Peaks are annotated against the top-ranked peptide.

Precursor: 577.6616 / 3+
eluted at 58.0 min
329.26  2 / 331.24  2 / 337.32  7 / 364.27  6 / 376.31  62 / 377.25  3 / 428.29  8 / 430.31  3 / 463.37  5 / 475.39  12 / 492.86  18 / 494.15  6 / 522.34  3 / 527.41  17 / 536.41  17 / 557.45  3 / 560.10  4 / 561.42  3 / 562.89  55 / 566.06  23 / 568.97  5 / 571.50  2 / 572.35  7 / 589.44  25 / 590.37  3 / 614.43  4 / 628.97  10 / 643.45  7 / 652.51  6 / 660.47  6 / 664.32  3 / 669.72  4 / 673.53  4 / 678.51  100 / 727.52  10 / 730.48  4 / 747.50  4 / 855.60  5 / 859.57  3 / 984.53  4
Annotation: 678.51 -> b11(2+); 376.31 -> y1; 562.89 -> b9-18(2+); 589.44 -> y3; 492.86 -> b7(2+); 536.41 -> b8(2+); 527.41 -> b8-18(2+); 475.39 -> y2; 628.97 -> b10(2+); 727.52 -> b5; 652.51 -> y10(2+); 660.47 -> y4; 855.60 -> b6; 730.48 -> y5-17; 614.43 -> b4; 747.50 -> y5; 984.53 -> b7; 590.37 -> y3+i; 557.45 -> b3; 377.25 -> y1+i; 331.24 -> b1
Peptide candidates: {"(+229.16)-TPEGLQESANVK(+229.16)": "almost certain, 99%"}
Mods: a TMT 6/10/11-plex tag on the N-terminus and a TMT 6/10/11-plex tag on K12
Molecular formula: C69[13C]8H129N17[15N]2O25
Precursor mass error: +0.8 ppm
Intensity explained: 78%
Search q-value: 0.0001
Measured neutral mass: 1729.963 Da
Stretches of unproven order: none

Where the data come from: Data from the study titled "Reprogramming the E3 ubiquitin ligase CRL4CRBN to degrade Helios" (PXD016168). Sample origin: Homo sapiens. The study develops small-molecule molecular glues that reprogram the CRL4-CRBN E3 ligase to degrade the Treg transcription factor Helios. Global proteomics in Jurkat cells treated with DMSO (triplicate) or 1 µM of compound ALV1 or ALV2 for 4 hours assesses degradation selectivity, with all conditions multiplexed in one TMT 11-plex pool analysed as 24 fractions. The sample: run type: fraction series; strain: Jurkat; material: cells; health: T-cell acute lymphoblastic leukemia cell line; time: 4 hours; tmt channels: vehicle (DMSO) x3, ALV1 1 µM, ALV2 1 µM; fraction: 19. Proteolysis: trypsin. Fragmentation was carried out by CID, with Orbitrap Fusion Lumos as the instrument. Fragment m/z values are accurate only to about 0.5.